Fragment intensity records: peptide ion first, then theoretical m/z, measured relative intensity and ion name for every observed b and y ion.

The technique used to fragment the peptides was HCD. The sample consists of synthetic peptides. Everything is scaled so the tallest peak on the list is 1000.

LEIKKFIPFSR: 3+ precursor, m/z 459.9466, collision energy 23
243.134: 330 "b2" | 253.640: 860 "y4²⁺" | 262.151: 20 "y2" | 310.182: 30 "y5²⁺" | 356.218: 20 "b3" | 380.242: 40 "b6²⁺" |
409.219: 100 "y3" | 436.784: 450 "b7²⁺" | 447.763: 40 "y7²⁺" | 485.310: 30 "b8²⁺" | 506.272: 1000 "y4" | 511.811: 60 "y8²⁺" |
568.353: 300 "y9²⁺" | 612.408: 30 "b5" | 619.356: 20 "y5" | 632.874: 110 "y10²⁺" | 759.476: 80 "b6" | 766.425: 20 "y6" |
872.560: 120 "b7" | 894.520: 20 "y7"

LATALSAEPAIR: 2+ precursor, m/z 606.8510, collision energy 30
175.119: 80 "y1" | 185.128: 300 "b2" | 286.176: 310 "b3" | 288.203: 10 "y2" | 357.213: 230 "b4" | 428.748: 50 "y8²⁺" |
456.293: 450 "y4" | 470.297: 60 "b5" | 514.790: 10 "y10²⁺" | 557.329: 10 "b6" | 585.336: 180 "y5" | 656.373: 350 "y6" |
743.405: 1000 "y7" | 856.489: 410 "y8" | 927.526: 170 "y9" | 1028.573: 130 "y10" | 1099.611: 30 "y11"

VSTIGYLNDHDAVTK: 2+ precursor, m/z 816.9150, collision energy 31
147.113: 103 "y1" | 187.108: 103 "b2" | 248.160: 351 "y2" | 288.155: 196 "b3" | 347.229: 41 "y3" | 418.266: 103 "y4" |
506.757: 72 "y9²⁺" | 533.293: 72 "y5" | 588.288: 82 "y10²⁺" | 616.799: 309 "y11²⁺" | 670.352: 454 "y6" | 673.341: 227 "y12²⁺" |
723.865: 134 "y13²⁺" | 767.381: 124 "y14²⁺" | 785.379: 144 "y7" | 899.422: 412 "y8" | 1012.506: 485 "y9" | 1175.569: 247 "y10" |
1215.564: 155 "b11" | 1232.591: 1000 "y11" | 1286.601: 113 "b12" | 1345.675: 155 "y12" | 1385.670: 103 "b13" | 1446.722: 52 "y13"

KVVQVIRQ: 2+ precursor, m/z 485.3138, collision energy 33
147.076: 20 "y1" | 228.171: 70 "b2" | 303.178: 50 "y2" | 327.239: 40 "b3" | 412.279: 30 "b7²⁺" | 416.262: 90 "y3" |
515.330: 200 "y4" | 554.366: 10 "b5" | 643.389: 360 "y5" | 742.457: 1000 "y6" | 841.525: 390 "y7"

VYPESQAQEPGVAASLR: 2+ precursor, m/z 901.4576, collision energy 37
175.119: 120 "y1" | 263.139: 40 "b2" | 288.203: 40 "y2" | 375.235: 50 "y3" | 446.272: 70 "y4" | 517.309: 130 "y5" |
616.378: 30 "y6" | 673.399: 50 "y7" | 770.452: 1000 "y8" | 899.495: 240 "y9" | 1027.553: 240 "y10" | 1098.590: 310 "y11" |
1226.649: 80 "y12" | 1313.681: 220 "y13" | 1442.723: 60 "y14" | 1539.776: 100 "y15"

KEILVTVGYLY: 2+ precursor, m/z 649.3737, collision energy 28
182.081: 680 "y1" | 258.145: 80 "b2" | 295.165: 710 "y2" | 371.229: 70 "b3" | 392.252: 20 "b7²⁺" | 420.763: 120 "b8²⁺" |
458.229: 30 "y3" | 484.313: 100 "b4" | 502.295: 50 "b9²⁺" | 515.250: 30 "y4" | 583.381: 410 "b5" | 614.318: 20 "y5" |
684.429: 90 "b6" | 715.366: 120 "y6" | 783.497: 230 "b7" | 814.435: 20 "y7" | 840.519: 550 "b8" | 1003.582: 1000 "b9" |
1116.666: 310 "b10"